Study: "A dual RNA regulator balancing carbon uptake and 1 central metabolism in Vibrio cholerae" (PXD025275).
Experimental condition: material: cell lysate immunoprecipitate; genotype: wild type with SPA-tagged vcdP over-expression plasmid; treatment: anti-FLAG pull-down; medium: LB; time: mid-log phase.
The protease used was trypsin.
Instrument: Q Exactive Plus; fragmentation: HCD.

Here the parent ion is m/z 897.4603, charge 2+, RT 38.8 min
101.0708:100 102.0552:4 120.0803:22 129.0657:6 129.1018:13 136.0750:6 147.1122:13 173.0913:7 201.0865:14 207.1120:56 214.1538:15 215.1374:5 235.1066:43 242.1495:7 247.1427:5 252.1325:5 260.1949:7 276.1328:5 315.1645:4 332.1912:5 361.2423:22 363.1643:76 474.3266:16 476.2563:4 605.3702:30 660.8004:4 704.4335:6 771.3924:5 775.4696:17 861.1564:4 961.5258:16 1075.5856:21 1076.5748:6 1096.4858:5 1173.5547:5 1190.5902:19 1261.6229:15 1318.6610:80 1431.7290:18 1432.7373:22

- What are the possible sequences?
  SFQIGADNGEAVMLTLK
Est. probability: 0.99

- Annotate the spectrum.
  * 101.0708 = Q immonium
* 1318.6610 = y13
* 363.1643 = b3
* 207.1120 = a2
* 235.1066 = b2
* 605.3702 = y5
* 361.2423 = y3
* 120.0803 = F immonium
* 1432.7373 = y14 iso1
* 1075.5856 = y10
* 1190.5902 = y11
* 1431.7290 = y14
* 775.4696 = y7
* 961.5258 = y9
* 474.3266 = y4
* 214.1538 = int(QI-CO)
* 201.0865 = int(EA)
* 147.1122 = y1
* 129.1018 = y1-H2O
* 173.0913 = int(EA-CO)
* 260.1949 = y2
* 242.1495 = int(QI)
* 129.0657 = int(GA)
* 704.4335 = y6
* 276.1328 = int(FQ)
* 771.3924 = y15-H2O²⁺
* 215.1374 = int(LT)
* 102.0552 = E immonium

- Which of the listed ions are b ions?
  b2 and b3.

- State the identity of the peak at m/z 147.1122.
  Peak m/z 147.1122 -> y1: the last residue (K), charge 1+.

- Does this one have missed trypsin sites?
  Zero.